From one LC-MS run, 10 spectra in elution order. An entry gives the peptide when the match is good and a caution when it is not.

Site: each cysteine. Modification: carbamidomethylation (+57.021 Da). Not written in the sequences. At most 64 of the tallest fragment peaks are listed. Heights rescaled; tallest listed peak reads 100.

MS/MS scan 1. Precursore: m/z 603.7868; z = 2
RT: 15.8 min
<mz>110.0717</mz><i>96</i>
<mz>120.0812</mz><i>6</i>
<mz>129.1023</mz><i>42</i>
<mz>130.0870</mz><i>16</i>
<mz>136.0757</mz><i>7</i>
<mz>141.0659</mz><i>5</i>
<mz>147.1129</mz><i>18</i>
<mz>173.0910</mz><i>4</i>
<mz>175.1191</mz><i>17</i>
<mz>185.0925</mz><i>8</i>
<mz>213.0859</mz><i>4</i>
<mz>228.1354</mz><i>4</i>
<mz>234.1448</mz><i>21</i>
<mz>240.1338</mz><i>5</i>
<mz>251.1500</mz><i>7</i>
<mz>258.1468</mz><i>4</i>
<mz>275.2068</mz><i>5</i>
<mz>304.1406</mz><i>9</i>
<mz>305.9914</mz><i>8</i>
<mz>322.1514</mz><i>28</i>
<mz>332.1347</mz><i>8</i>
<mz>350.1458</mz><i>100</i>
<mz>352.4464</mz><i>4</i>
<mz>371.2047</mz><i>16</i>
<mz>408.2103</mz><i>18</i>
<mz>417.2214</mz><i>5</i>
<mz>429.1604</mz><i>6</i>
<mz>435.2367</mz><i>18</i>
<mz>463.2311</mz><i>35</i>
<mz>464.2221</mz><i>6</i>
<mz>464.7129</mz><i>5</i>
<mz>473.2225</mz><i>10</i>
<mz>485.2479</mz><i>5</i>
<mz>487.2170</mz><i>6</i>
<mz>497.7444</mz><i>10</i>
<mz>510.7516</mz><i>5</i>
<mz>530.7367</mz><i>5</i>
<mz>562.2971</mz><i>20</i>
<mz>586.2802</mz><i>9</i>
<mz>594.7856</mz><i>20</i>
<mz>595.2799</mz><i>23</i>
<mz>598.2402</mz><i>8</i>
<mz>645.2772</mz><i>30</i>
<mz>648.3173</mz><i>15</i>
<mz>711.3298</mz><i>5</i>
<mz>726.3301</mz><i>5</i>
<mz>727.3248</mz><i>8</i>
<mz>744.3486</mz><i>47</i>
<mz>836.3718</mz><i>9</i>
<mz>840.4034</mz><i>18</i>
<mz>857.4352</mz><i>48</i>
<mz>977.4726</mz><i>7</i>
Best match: (+26.02)-EGHLVCNHSK
Estimated probability: 90%
Bonds covered: 8 of 9
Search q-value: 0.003
Precursor neutral mass: 1205.559 Da
Annotation: 350.1458 -> b3+, 110.0717 -> H immonium, 857.4352 -> y7+, 744.3486 -> y6+, 129.1023 -> y1-H2O+, 463.2311 -> b4+, 645.2772 -> y5+, 322.1514 -> a3+, 595.2799 -> parent-NH3++, 234.1448 -> y2+, 594.7856 -> parent-H2O++, 562.2971 -> b5+, 840.4034 -> y7-NH3+, 147.1129 -> y1+, 435.2367 -> a4+, 371.2047 -> y3+, 130.0870 -> y1-NH3+, 497.7444 -> y8++, 836.3718 -> b7+, 727.3248 -> y6-NH3+, 332.1347 -> b3-H2O+, 185.0925 -> a2+, 977.4726 -> y8-NH3+, 251.1500 -> int. HL, 487.2170 -> b8++, 726.3301 -> y6-H2O+, 485.2479 -> y4+, 530.7367 -> b9++, 213.0859 -> b2+

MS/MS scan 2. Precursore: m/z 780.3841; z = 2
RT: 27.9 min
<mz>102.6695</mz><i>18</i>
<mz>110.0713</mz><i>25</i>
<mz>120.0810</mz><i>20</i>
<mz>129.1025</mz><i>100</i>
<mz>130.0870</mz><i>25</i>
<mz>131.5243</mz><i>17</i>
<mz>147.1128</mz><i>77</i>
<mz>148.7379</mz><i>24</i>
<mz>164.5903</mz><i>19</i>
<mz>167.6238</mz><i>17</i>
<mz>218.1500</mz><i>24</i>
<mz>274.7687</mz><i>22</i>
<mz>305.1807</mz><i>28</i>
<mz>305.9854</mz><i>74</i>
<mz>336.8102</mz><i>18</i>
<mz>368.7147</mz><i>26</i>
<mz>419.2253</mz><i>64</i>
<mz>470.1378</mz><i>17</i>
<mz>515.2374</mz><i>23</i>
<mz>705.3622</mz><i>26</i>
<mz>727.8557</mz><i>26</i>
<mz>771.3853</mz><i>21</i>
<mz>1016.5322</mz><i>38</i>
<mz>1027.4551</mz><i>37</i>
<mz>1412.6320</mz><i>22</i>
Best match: FGSNHAEVNAINSAK at M+1
Estimated probability: 90%
Bonds covered: 6 of 14
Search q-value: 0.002
Precursor neutral mass: 1558.754 Da (M+1 peak)
Annotation: 129.1025 -> y1-H2O+, 147.1128 -> y1+, 419.2253 -> y4+, 1016.5322 -> y10+, 1027.4551 -> b10+, 305.1807 -> y3+, 110.0713 -> H immonium, 130.0870 -> y1-NH3+, 218.1500 -> y2+, 1412.6320 -> b14+, 771.3853 -> parent-NH3++, 120.0810 -> F immonium

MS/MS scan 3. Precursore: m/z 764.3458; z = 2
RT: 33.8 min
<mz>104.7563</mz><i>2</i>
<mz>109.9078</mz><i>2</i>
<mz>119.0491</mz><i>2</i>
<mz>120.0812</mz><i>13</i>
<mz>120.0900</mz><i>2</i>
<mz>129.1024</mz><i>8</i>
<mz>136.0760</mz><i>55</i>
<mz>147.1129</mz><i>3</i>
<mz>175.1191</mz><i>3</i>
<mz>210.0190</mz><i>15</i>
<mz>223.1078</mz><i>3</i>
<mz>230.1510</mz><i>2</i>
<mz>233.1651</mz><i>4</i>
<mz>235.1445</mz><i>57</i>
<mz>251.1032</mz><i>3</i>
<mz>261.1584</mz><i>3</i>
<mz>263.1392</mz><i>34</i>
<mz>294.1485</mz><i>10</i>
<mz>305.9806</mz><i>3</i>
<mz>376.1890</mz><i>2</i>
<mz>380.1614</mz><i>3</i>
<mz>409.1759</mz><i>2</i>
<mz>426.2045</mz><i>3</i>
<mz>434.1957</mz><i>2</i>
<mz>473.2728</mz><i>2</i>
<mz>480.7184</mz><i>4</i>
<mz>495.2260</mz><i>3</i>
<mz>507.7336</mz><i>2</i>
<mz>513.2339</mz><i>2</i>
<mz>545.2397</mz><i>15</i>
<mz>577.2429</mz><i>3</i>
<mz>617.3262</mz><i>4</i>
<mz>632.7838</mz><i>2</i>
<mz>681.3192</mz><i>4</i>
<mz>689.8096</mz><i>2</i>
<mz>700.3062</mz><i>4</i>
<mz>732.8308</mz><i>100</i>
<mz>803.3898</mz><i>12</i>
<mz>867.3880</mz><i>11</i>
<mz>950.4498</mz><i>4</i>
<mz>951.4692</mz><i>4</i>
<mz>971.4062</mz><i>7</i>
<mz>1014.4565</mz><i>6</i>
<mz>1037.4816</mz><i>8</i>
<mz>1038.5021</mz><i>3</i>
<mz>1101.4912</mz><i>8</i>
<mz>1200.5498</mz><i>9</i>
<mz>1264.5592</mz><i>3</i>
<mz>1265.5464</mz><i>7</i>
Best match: YVYSFGEGSKDM(+15.99)K at M+1
Estimated probability: 99%
Bonds covered: 8 of 12
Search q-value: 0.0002
Precursor neutral mass: 1526.677 Da (M+1 peak)
Annotation: 235.1445 -> a2+, 136.0760 -> Y immonium, 263.1392 -> b2+, 120.0812 -> F immonium, 803.3898 -> y8-CH4SO+, 867.3880 -> y8+, 294.1485 -> y2+, 1200.5498 -> y11-CH4SO+, 1101.4912 -> y10+, 129.1024 -> y1-H2O+, 1014.4565 -> y9+, 681.3192 -> y6+, 617.3262 -> y6-CH4SO+, 251.1032 -> int. YS, 1264.5592 -> y11+, 147.1129 -> y1+, 223.1078 -> int. YS-CO, 495.2260 -> b4-H2O+, 426.2045 -> b3+, 632.7838 -> y11++, 409.1759 -> y3+, 473.2728 -> y4-CH4SO+, 434.1957 -> y8++, 230.1510 -> y2-CH4SO+, 513.2339 -> b4+, 507.7336 -> y9++

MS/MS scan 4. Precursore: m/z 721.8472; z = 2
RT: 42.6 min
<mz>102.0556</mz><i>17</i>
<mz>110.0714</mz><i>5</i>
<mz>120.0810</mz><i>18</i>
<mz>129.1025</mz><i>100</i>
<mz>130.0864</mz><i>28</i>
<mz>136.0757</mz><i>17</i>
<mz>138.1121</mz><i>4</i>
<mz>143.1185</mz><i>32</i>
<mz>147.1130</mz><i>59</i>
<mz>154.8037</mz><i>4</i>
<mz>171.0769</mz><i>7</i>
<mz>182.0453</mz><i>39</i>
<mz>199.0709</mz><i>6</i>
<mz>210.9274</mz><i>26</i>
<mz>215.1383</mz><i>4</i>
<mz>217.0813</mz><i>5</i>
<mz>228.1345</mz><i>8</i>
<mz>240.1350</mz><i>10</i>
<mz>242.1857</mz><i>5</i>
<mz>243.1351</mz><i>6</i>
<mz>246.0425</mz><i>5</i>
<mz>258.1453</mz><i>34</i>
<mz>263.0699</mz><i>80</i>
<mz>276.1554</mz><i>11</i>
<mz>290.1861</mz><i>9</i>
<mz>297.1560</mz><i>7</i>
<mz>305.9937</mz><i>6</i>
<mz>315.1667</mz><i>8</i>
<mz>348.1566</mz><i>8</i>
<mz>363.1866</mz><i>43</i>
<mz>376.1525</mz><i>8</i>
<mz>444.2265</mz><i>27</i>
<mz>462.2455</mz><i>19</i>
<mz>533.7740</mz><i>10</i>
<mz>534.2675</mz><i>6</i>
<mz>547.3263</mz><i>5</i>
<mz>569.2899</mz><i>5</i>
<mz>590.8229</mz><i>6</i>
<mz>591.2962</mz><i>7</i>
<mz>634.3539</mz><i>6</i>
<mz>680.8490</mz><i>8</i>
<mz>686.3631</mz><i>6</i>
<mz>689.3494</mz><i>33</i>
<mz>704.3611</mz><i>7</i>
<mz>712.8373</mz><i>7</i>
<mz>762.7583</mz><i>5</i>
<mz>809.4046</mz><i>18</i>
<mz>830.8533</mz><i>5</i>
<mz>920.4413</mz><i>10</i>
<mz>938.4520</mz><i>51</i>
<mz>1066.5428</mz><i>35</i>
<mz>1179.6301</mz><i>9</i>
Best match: DM(+15.99)IKEAFEVSEK at M+1
Estimated probability: 99%
Bonds covered: 8 of 11
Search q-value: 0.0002
Precursor neutral mass: 1441.680 Da (M+1 peak)
Annotation: 129.1025 -> y1-H2O+, 263.0699 -> b2+, 147.1130 -> y1+, 938.4520 -> y8+, 363.1866 -> y3+, 1066.5428 -> y9+, 258.1453 -> y2-H2O+, 689.3494 -> parent-CH4SO++, 130.0864 -> y1-NH3+, 809.4046 -> y7+, 120.0810 -> F immonium, 102.0556 -> E immonium, 276.1554 -> y2+, 533.7740 -> y9++, 920.4413 -> y8-H2O+, 1179.6301 -> y10+, 348.1566 -> a3+, 376.1525 -> b3+, 712.8373 -> parent-NH3++, 591.2962 -> y5+, 199.0709 -> b2-CH4SO+, 242.1857 -> int. IK, 569.2899 -> b5-CH4SO+, 217.0813 -> int. SE

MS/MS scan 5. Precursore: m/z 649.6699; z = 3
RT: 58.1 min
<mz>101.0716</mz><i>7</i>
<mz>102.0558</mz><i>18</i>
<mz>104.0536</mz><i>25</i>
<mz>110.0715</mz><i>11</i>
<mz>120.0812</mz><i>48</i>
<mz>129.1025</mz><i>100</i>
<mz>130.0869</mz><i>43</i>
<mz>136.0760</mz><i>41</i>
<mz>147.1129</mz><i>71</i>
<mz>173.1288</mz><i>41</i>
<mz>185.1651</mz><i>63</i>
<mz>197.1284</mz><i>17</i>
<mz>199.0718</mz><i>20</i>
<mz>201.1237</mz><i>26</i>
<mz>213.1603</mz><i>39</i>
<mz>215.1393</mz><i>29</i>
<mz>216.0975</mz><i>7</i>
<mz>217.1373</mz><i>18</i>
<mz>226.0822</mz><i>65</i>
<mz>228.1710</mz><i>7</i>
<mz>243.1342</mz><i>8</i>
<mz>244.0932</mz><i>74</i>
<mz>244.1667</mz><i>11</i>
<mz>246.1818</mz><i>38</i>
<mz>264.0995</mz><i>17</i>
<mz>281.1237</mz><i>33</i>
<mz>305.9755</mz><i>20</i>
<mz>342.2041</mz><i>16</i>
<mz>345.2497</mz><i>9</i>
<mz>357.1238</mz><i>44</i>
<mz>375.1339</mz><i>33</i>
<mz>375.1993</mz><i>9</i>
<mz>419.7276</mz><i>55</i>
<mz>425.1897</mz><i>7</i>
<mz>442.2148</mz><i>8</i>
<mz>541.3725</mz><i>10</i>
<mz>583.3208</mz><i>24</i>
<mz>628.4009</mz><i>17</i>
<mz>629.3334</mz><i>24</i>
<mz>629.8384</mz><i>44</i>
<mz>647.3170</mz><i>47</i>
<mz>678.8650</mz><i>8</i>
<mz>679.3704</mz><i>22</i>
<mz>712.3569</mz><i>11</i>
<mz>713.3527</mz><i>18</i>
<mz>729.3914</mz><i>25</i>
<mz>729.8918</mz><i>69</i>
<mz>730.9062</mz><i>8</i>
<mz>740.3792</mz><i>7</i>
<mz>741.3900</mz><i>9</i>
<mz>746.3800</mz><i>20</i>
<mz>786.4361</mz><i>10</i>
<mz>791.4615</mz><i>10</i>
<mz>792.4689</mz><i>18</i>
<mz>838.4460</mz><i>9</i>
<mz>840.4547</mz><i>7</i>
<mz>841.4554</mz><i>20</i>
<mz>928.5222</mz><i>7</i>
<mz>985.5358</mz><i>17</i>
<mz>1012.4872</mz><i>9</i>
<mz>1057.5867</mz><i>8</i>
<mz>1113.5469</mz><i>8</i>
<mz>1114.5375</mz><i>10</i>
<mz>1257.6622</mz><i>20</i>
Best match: ENMITVSNAGHYSPVVVK at M+2
Estimated probability: 99%
Bonds covered: 13 of 17
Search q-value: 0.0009
Precursor neutral mass: 1945.988 Da (M+2 peak)
Annotation: 129.1025 -> y1-H2O+, 244.0932 -> b2+, 147.1129 -> y1+, 729.8918 -> y14++ iso1, 226.0822 -> b2-H2O+, 629.8384 -> y12++ iso1, 357.1238 -> b3-H2O+, 130.0869 -> y1-NH3+, 173.1288 -> y3++, 136.0760 -> Y immonium, 246.1818 -> y2+, 375.1339 -> b3+, 215.1393 -> int. IT, 201.1237 -> int. TV, 104.0536 -> M immonium, 729.3914 -> y14++, 629.3334 -> y12++, 679.3704 -> y13++ iso1, 1257.6622 -> y12+, 102.0558 -> a1+, 792.4689 -> y7+ iso1, 985.5358 -> y9+, 197.1284 -> int. PV, 628.4009 -> y6+, 110.0715 -> H immonium, 541.3725 -> y5+, 791.4615 -> y7+, 345.2497 -> y3+, 678.8650 -> y13++, 928.5222 -> y8+, 216.0975 -> a2+, 228.1710 -> y2-H2O+

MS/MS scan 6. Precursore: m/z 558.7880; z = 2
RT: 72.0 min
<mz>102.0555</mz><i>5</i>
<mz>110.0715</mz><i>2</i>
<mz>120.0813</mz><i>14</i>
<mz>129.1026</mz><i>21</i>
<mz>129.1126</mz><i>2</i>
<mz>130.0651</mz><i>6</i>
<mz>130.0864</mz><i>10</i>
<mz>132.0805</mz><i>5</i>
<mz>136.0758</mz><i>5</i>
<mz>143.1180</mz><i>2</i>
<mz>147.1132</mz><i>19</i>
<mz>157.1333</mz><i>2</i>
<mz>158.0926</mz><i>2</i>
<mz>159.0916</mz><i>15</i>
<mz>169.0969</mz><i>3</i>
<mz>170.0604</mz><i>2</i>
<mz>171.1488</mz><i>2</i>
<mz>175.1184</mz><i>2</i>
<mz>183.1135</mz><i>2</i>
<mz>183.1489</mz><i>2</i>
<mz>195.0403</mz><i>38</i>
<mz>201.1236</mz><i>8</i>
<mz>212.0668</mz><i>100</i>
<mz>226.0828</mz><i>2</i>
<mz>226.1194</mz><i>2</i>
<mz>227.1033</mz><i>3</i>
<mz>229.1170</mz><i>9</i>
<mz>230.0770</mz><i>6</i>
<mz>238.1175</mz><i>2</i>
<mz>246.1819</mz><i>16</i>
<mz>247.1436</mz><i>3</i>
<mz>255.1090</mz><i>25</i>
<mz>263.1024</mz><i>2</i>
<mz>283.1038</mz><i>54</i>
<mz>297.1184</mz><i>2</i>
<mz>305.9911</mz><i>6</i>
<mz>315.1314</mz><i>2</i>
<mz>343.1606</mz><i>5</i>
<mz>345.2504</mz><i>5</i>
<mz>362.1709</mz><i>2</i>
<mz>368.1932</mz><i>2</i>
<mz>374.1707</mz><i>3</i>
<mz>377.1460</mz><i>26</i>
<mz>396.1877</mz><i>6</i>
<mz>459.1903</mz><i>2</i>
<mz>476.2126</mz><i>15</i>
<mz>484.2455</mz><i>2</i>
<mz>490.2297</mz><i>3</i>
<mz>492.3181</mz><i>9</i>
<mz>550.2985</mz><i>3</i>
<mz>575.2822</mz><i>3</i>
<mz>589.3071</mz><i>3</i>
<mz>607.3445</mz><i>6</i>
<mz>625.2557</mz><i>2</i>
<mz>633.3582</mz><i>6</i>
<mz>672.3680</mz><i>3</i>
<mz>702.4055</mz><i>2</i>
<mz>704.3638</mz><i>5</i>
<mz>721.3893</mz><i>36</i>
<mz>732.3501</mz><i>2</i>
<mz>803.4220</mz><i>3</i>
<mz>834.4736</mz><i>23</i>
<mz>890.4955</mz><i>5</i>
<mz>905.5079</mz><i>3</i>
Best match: N(-17.03)NAINDFVVK
Estimated probability: 35%
Competing matches: NN(-17.03)AINDFVVK, probability 35%; other, probability 30%
Precursor neutral mass: 1115.561 Da
Annotation for the first candidate: 212.0668 -> b2+, 283.1038 -> b3+, 195.0403 -> b2-NH3+, 721.3893 -> y6+, 377.1460 -> int. NDF, 255.1090 -> a3+, 834.4736 -> y7+, 129.1026 -> y1-H2O+, 147.1132 -> y1+, 246.1819 -> y2+, 476.2126 -> int. NDFV, 120.0813 -> F immonium, 130.0864 -> y1-NH3+, 492.3181 -> y4+, 396.1877 -> b4+, 230.0770 -> int. ND, 607.3445 -> y5+, 343.1606 -> int. IND, 704.3638 -> y6-NH3+, 345.2504 -> y3+, 490.2297 -> int. INDF, 247.1436 -> int. FV, 905.5079 -> y8+, 368.1932 -> a4+, 263.1024 -> int. DF, 362.1709 -> int. DFV, 625.2557 -> b6+

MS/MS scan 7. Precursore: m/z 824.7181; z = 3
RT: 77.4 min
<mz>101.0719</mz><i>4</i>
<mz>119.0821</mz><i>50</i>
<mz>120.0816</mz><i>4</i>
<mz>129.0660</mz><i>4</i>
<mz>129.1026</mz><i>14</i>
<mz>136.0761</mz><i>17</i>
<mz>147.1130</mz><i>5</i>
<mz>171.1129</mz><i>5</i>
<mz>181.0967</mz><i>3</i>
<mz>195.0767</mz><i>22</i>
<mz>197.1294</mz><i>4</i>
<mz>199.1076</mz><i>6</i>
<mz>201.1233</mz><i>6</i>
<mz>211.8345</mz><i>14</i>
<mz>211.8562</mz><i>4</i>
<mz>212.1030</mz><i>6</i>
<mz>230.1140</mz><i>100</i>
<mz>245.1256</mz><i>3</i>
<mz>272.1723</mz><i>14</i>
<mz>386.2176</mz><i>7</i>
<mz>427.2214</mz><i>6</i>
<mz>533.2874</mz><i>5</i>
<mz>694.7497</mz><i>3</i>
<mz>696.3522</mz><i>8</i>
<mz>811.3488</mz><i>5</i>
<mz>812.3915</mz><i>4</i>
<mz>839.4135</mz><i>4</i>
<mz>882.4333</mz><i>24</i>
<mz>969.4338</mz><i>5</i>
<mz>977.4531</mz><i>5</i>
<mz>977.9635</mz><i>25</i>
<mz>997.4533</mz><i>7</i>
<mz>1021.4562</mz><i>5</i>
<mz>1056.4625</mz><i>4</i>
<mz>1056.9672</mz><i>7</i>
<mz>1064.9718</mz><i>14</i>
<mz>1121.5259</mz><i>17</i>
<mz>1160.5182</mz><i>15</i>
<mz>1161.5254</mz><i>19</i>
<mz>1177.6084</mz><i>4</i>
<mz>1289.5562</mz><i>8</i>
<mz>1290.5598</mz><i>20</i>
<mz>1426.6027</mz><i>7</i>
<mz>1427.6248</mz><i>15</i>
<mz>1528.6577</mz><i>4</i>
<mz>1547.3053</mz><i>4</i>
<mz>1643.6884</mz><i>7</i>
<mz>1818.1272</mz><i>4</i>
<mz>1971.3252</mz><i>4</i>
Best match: TQISSPTLDTHEYDWYFNPR at M+2
Estimated probability: 99%
Bonds covered: 11 of 19
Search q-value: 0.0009
Precursor neutral mass: 2471.132 Da (M+2 peak)
Annotation: 230.1140 -> b2+, 977.9635 -> y15++ iso1, 882.4333 -> y6+, 1290.5598 -> y9+ iso1, 1161.5254 -> y8+ iso1, 136.0761 -> Y immonium, 1160.5182 -> y8+, 272.1723 -> y2+, 696.3522 -> y5+, 1289.5562 -> y9+, 997.4533 -> y7+, 386.2176 -> y3+, 1426.6027 -> y10+, 201.1233 -> int. IS, 212.1030 -> b2-H2O+, 427.2214 -> int. PTLD, 199.1076 -> int. PT, 977.4531 -> y15++, 533.2874 -> y4+, 969.4338 -> b16++, 171.1129 -> int. PT-CO, 101.0719 -> Q immonium, 120.0816 -> F immonium, 181.0967 -> int. PT-H2O

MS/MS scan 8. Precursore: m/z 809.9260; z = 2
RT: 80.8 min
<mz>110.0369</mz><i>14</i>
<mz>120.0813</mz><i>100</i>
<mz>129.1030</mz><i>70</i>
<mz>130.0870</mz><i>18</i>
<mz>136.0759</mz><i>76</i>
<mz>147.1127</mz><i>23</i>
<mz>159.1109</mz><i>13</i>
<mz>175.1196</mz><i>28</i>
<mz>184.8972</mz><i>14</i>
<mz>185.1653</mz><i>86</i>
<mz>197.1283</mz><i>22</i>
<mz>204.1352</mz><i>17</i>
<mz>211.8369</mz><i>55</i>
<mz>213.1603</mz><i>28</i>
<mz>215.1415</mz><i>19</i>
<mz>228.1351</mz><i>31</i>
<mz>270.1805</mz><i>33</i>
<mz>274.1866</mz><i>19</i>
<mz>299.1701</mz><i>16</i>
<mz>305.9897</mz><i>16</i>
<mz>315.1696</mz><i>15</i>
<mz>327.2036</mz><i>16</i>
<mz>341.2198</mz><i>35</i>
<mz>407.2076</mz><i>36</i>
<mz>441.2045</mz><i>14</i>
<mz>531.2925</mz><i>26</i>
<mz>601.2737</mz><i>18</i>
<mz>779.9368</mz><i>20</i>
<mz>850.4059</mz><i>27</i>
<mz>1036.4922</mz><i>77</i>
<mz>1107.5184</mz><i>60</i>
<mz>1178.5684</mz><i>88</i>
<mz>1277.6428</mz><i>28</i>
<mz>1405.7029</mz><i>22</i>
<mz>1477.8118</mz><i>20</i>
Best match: IVGAVAAWNTIDTMR at M+1
Estimated probability: 99%
Bonds covered: 9 of 14
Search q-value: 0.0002
Precursor neutral mass: 1617.837 Da (M+1 peak)
Annotation: 1178.5684 -> y10+, 185.1653 -> a2+, 1036.4922 -> y8+, 1107.5184 -> y9+, 407.2076 -> y3+, 341.2198 -> b4+, 270.1805 -> b3+, 228.1351 -> int. VGA, 213.1603 -> b2+, 1277.6428 -> y11+, 175.1196 -> y1+, 850.4059 -> y7+, 197.1283 -> int. TI-H2O, 1405.7029 -> y13+, 215.1415 -> int. TI, 327.2036 -> int. VGAV, 299.1701 -> int. GAVA

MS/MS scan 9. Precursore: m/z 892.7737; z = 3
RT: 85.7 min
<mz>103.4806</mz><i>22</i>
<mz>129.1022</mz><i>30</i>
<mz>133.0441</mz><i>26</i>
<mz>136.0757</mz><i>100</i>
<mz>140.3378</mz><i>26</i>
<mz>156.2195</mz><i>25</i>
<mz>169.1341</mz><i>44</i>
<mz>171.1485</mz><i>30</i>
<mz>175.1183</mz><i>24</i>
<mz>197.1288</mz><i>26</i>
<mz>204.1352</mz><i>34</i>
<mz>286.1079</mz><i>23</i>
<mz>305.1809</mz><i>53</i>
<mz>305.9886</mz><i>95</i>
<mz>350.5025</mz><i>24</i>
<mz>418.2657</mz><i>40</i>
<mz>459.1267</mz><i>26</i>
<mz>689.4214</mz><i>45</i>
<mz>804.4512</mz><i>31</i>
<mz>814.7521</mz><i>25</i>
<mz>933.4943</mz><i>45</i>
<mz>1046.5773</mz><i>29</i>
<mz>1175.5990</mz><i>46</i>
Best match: ESADKNDTCPVVALELEDGTILTGK at M+1
Estimated probability: 85%
Competing matches: other, probability 15%
Bonds covered: 7 of 24
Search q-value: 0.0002
Precursor neutral mass: 2675.299 Da (M+1 peak)
Annotation: 305.1809 -> y3+, 933.4943 -> y9+, 689.4214 -> y7+, 418.2657 -> y4+, 204.1352 -> y2+, 804.4512 -> y8+, 129.1022 -> y1-H2O+, 1046.5773 -> y10+, 133.0441 -> C(cam) immonium

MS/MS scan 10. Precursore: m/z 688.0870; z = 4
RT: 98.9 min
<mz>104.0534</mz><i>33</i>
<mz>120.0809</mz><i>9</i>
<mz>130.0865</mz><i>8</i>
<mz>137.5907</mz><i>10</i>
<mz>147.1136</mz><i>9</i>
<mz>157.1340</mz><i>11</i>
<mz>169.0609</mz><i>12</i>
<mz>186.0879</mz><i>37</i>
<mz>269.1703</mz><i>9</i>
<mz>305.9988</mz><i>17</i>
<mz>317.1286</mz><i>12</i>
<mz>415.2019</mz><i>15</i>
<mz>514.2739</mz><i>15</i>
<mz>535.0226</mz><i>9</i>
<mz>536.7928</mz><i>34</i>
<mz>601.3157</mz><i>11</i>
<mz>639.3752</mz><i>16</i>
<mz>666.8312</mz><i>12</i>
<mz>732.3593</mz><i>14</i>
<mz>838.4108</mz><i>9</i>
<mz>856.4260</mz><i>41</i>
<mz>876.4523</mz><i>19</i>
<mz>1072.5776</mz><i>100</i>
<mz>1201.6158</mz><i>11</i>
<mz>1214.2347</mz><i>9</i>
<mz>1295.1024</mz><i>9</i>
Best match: SPVMVVADGMIGQMMEPVEFRAPEK at M+1
Estimated probability: 90%
Bonds covered: 9 of 24
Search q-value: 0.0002
Precursor neutral mass: 2748.319 Da (M+1 peak)
Annotation: 1072.5776 -> y9+, 856.4260 -> b9+, 186.0879 -> int. GQ, 536.7928 -> y9++, 104.0534 -> M immonium, 876.4523 -> y7+, 514.2739 -> b5+, 415.2019 -> b4+, 732.3593 -> y12++, 317.1286 -> int. GQM, 666.8312 -> y11++, 1201.6158 -> y10+, 601.3157 -> y10++, 147.1136 -> y1+, 838.4108 -> b9-H2O+, 120.0809 -> F immonium, 130.0865 -> y1-NH3+

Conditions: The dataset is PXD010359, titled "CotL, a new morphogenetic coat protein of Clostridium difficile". Species: Clostridioides difficile 630. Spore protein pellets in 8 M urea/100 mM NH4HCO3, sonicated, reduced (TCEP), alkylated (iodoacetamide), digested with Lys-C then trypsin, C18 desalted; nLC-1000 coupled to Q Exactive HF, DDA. Experimental condition: strain: 630; material: spores; extract: total spore proteins, urea 8 M. Digestion was done with trypsin. Spectra were recorded on Q Exactive HF using HCD fragmentation.